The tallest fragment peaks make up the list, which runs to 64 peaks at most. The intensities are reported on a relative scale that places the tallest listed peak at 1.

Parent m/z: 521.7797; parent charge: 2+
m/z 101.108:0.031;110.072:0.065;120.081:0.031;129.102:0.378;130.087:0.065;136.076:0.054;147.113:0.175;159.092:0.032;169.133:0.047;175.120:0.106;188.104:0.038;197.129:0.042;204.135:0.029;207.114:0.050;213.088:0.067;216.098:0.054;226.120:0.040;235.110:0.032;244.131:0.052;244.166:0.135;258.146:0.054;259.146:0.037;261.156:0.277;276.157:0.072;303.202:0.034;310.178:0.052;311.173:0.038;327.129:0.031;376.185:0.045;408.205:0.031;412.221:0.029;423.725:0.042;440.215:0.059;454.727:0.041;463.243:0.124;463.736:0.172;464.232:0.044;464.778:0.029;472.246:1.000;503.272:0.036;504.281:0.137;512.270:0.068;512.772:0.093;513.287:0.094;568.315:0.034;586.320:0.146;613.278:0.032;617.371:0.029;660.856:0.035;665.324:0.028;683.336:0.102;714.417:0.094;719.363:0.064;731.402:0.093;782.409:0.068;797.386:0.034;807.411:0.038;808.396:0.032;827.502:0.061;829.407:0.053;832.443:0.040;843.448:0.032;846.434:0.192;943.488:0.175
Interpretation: VPDNLKDNK
Probability: 99%
Modified residues: none | Molecular formula: C44H75N13O16 | Theoretical neutral mass: 1041.5455 Da | Error: -0.6 ppm | Matched intensity: 65% | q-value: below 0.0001 | Species: Cellulophaga lytica | Observed mass: 1041.545 Da
Assignments: imm K 101.108, y1-18 129.102, y1-17 130.087, y1 147.113, a2 169.133, b2 197.129, PD internal 213.088, y2-17 244.131, y2 261.156, PDN internal 327.129, y3 376.185, y7^2 423.725, b8-17^2 440.215, y8-18^2 463.243, y8-17^2 463.736, y8^2 472.246, y4 504.281, parent-18^2 512.772, PDNLK internal 568.315, y5 617.371, PDNLKD internal 683.336, y6 731.402, b7 782.409, y7-17 829.407, y7 846.434, y8 943.488

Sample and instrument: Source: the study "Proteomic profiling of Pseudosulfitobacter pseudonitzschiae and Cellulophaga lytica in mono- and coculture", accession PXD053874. Species listed for the study: Cellulophaga lytica and Pseudosulfitobacter pseudonitzschiae. Experimental condition: material: cells from agar colonies; medium: RMAR agar (1.2% agar). Proteins were digested with trypsin. The spectra come from Orbitrap Exploris 480, and fragmentation was by HCD.